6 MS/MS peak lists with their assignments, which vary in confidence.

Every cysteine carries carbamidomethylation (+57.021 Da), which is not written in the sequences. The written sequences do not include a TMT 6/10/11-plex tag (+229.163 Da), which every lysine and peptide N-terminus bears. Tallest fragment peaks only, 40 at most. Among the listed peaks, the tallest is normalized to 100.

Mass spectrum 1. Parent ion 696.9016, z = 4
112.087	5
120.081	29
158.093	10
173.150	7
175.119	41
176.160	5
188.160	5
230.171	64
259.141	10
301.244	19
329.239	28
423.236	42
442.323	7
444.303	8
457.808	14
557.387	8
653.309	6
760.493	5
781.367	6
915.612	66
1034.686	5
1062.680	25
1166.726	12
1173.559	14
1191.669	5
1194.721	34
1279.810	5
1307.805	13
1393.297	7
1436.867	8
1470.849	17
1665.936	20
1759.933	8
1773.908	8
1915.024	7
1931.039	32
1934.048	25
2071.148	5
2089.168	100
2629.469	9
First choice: TILSNQTVDIPENVDITLKGR (prob. 60%)
Fragment assignments: 112.087 (imm(R-NH3)), 158.093 (y1-NH3), 175.119 (y1), 230.171 (intact tag), 444.303 (b2), 557.387 (b3), 1470.849 (y11)

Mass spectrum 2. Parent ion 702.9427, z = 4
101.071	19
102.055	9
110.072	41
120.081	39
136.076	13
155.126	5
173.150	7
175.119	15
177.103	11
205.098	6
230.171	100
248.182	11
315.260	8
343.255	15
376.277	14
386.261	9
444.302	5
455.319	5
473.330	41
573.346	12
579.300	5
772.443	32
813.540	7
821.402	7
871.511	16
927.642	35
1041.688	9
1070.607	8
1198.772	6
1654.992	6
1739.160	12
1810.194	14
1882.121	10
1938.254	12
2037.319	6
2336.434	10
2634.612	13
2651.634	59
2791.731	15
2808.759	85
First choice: LTEQAVQAINKLNPKPK (prob. 99%)
Fragment assignments: 101.071 (imm(Q)), 102.055 (imm(E)), 230.171 (intact tag), 315.260 (a1), 343.255 (b1), 376.277 (y1), 444.302 (b2), 455.319 (y2-H2O), 473.330 (y2), 573.346 (b3), 772.443 (b5), 813.540 (y8²⁺), 871.511 (b6), 927.642 (y4), 1041.688 (y5), 1070.607 (b8), 1654.992 (b11), 1739.160 (y9), 1810.194 (y10), 1882.121 (b13), 1938.254 (y11), 2037.319 (y12), 2336.434 (b15), 2808.759 (precursor)

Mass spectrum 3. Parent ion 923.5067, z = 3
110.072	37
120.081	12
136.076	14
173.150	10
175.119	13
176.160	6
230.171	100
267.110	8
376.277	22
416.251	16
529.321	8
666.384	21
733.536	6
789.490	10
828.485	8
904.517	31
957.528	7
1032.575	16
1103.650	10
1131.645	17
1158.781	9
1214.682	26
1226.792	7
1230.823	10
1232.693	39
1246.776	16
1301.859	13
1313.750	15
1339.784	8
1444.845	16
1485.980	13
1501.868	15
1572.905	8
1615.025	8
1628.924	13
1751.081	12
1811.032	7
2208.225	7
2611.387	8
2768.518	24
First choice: WLGLEEACQLAQFKEMK (prob. 90%)
Fragment assignments: 120.081 (imm(F)), 230.171 (intact tag), 376.277 (y1), 416.251 (b1), 828.485 (b5), 957.528 (b6), 1339.784 (y7), 2768.518 (precursor)

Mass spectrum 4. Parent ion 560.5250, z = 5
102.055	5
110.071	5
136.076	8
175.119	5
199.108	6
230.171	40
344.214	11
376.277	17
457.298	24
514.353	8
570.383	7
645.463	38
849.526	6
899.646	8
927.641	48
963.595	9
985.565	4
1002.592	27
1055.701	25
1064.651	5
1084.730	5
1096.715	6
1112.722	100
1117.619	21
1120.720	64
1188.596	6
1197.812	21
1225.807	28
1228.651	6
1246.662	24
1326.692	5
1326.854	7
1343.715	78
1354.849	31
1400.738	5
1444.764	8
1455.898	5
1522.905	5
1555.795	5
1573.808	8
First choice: NILKQGIETPEDQNDLRK (prob. 99%)
Fragment assignments: 102.055 (imm(E)), 199.108 (int(TP)), 230.171 (intact tag), 344.214 (b1), 376.277 (y1), 457.298 (b2), 570.383 (b3), 645.463 (y3), 899.646 (a4), 927.641 (b4), 985.565 (y6-NH3), 1002.592 (y6), 1055.701 (b5), 1084.730 (a6), 1112.722 (b6), 1117.619 (y7), 1197.812 (a7), 1225.807 (b7), 1228.651 (y8-H2O), 1246.662 (y8), 1326.692 (y9-NH3), 1326.854 (a8), 1343.715 (y9), 1354.849 (b8), 1444.764 (y10), 1455.898 (b9), 1555.795 (y11-H2O), 1573.808 (y11)

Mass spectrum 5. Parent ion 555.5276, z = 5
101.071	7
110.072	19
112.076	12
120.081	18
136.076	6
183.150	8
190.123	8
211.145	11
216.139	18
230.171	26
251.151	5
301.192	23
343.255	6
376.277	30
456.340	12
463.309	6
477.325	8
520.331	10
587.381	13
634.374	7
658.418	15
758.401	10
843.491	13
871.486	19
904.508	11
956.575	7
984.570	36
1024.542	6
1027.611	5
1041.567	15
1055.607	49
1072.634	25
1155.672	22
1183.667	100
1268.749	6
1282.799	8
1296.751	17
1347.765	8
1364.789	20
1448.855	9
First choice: RDEQILAQLLPLLHGNVNGSK (prob. 99%)
Fragment assignments: 101.071 (imm(Q)), 110.072 (imm(H)), 183.150 (int(LP-CO)), 211.145 (int(LP)), 230.171 (intact tag), 251.151 (b2²⁺), 376.277 (y1), 463.309 (y2), 520.331 (y3), 634.374 (y4), 758.401 (b4), 843.491 (a5), 871.486 (b5), 904.508 (y7), 956.575 (a6), 984.570 (b6), 1024.542 (y8-NH3), 1027.611 (a7), 1041.567 (y8), 1055.607 (b7), 1072.634 (y18²⁺), 1155.672 (a8), 1183.667 (b8), 1268.749 (a9), 1296.751 (b9), 1347.765 (y11-NH3), 1364.789 (y11)

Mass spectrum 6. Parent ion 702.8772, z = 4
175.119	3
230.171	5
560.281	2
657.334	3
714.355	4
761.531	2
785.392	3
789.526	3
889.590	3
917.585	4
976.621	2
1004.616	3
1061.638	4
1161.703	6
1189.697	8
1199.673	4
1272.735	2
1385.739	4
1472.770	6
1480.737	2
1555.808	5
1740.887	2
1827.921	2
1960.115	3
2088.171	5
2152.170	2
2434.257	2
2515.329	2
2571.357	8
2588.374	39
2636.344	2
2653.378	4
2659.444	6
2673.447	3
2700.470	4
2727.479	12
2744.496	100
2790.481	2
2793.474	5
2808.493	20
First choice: KTTQSGQM[Oxidation]SGEGKAGPPGGSSR (prob. 99%)
Fragment assignments: 175.119 (y1), 230.171 (intact tag), 560.281 (y6), 657.334 (y7), 714.355 (y8), 761.531 (a3), 785.392 (y9), 789.526 (b3), 889.590 (a4), 917.585 (b4), 976.621 (a5), 1004.616 (b5), 1061.638 (b6), 1161.703 (a7), 1189.697 (b7), 1199.673 (y11), 1272.735 (b8-CH4SO), 1385.739 (y13), 1472.770 (y14), 1555.808 (y15-CH4SO), 1740.887 (y17-CH4SO), 1827.921 (y18-CH4SO), 1960.115 (b13-CH4SO), 2088.171 (b15-CH4SO), 2152.170 (b15), 2808.493 (precursor)

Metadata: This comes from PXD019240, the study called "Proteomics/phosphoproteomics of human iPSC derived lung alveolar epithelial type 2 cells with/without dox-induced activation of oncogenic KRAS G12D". Species: Homo sapiens. Protease used: trypsin. The instrument used was Q Exactive HF-X. These are deconvoluted peaks, so an ion of higher charge, the precursor included, can appear at its 1+ m/z.